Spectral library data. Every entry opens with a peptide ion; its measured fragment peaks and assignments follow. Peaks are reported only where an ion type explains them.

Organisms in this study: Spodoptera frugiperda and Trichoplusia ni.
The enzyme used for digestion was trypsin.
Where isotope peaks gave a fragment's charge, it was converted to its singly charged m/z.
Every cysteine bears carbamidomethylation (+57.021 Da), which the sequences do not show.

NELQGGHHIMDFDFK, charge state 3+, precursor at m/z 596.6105
<pre>
1052.488 0.16 (y8)
802.342 0.16 (y6)
357.176 0.13 (b3)
294.181 0.79 (y2)
244.093 0.38 (b2)
243.134 0.13 (internal-EL)
226.082 0.23 (b2-H2O)
216.098 0.47 (a2)
215.139 0.15 (internal-EL-CO)
147.113 0.51 (y1)
130.087 0.28 (y1-NH3)
129.102 0.53 (y1-H2O)
120.081 0.54 (imm. F)
110.072 1.00 (imm. H)
</pre>
Assignment confidence: confident

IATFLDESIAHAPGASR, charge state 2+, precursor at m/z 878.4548
<pre>
1755.894 0.10 (precursor)
1571.777 0.11 (y15)
1470.735 0.21 (y14)
1323.666 0.49 (y13)
1210.579 0.75 (y12)
1193.562 0.06 (y12-NH3)
1095.552 0.49 (y11)
1077.544 0.09 (y11-H2O)
966.510 0.46 (y10)
859.422 0.10 (b8-H2O)
766.394 0.69 (y8)
695.357 0.54 (y7)
558.299 0.53 (y6)
487.262 1.00 (y5)
477.235 0.08 (internal-TFLD)
470.236 0.09 (y5-NH3)
433.247 0.12 (b4)
415.233 0.15 (b4-H2O)
405.249 0.11 (a4)
390.207 0.06 (y4)
376.186 0.09 (internal-FLD)
362.207 0.07 (internal-TFL)
320.160 0.08 (internal-ATF)
302.150 0.17 (internal-ATF-H2O)
286.176 0.31 (b3)
268.165 0.30 (b3-H2O)
261.160 0.06 (internal-FL)
249.123 0.17 (internal-TF)
233.164 0.06 (internal-FL-CO)
221.128 0.17 (internal-TF-CO)
185.128 0.34 (b2)
175.119 0.18 (y1)
173.092 0.07 (internal-AT)
157.133 0.13 (a2)
120.081 0.19 (imm. F)
110.071 0.09 (imm. H)
</pre>
Assignment confidence: confident

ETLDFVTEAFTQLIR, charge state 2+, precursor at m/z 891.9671
<pre>
1439.752 0.21 (y12)
1324.728 0.23 (y11)
1177.657 0.46 (y10)
1078.588 1.00 (y9)
977.539 0.25 (y8)
848.500 0.34 (y7)
777.463 0.20 (y6)
630.393 0.09 (y5)
588.266 0.05 (b5-H2O)
459.212 0.10 (b4)
441.198 0.23 (b4-H2O)
330.165 0.12 (internal-TLD)
326.171 0.13 (b3-H2O)
288.203 0.08 (y2)
263.102 0.09 (internal-DF)
235.108 0.07 (internal-DF-CO)
231.098 0.14 (b2)
229.118 0.11 (internal-LD)
213.087 0.20 (b2-H2O)
203.102 0.06 (a2)
175.119 0.22 (y1)
120.081 0.24 (imm. F)
</pre>
Assignment confidence: confident